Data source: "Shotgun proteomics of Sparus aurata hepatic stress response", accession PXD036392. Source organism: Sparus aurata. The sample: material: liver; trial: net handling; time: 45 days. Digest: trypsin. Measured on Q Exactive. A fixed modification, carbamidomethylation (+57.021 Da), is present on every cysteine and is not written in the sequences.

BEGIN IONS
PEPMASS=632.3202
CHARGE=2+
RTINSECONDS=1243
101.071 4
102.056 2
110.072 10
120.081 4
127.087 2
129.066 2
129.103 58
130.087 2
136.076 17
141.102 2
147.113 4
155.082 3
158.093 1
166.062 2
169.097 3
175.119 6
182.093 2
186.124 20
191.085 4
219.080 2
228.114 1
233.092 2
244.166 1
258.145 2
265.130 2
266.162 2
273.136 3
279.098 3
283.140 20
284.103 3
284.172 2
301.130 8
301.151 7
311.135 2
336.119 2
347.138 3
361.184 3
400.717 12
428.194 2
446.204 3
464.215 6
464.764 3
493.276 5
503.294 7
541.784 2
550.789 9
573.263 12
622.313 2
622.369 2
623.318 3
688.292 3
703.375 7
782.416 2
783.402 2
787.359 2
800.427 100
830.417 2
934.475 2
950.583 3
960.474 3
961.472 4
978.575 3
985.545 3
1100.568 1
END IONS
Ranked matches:
1) YN[Deamidated]GKPAETNLR: 0.99
Elemental formula: C54H86N16O19 | Theoretical neutral mass: 1262.6255 Da | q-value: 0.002 | Observed mass: 1262.626 Da | Residues whose order the peaks leave open: A6-E7, T8-L10
Peak assignments: immonium E (102.06), immonium Y (136.08), int. PA-CO (141.10), y1-NH3 (158.09), int. PA (169.10), y1 (175.12), int. GK (186.12), b2 (279.10), int. N[Deamidated]GK (301.15), b3 (336.12), y7²⁺ (400.72), b4-H2O (446.20), b4 (464.22), y8²⁺ (464.76), y9²⁺ (493.28), y4 (503.29), y10-H2O²⁺ (541.78), y10²⁺ (550.79), prec-H2O²⁺ (623.32), y6 (703.38), y7-H2O (782.42), y7-NH3 (783.40), y7 (800.43), y9 (985.55), y10 (1100.57)